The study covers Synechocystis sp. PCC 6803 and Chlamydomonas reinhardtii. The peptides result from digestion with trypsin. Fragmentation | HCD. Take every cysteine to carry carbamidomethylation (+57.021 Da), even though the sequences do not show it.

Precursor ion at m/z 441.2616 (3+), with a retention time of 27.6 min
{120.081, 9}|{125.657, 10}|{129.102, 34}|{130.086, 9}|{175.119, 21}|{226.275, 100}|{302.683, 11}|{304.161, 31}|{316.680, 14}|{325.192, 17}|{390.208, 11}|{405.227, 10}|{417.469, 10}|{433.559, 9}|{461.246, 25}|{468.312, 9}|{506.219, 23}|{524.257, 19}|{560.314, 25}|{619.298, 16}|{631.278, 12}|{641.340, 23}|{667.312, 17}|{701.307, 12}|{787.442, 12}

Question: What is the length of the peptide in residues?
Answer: Length: 12 residues.

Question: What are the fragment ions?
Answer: 175.119 (y1); 316.680 (b6-NH3++); 325.192 (b6++); 390.208 (y3); 405.227 (b4-NH3); 461.246 (y4); 560.314 (y5); 787.442 (y7)

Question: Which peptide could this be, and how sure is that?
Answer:
1. KVGHINIVANTR (very high)

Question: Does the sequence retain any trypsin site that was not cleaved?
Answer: Total missed: 1 (after K1).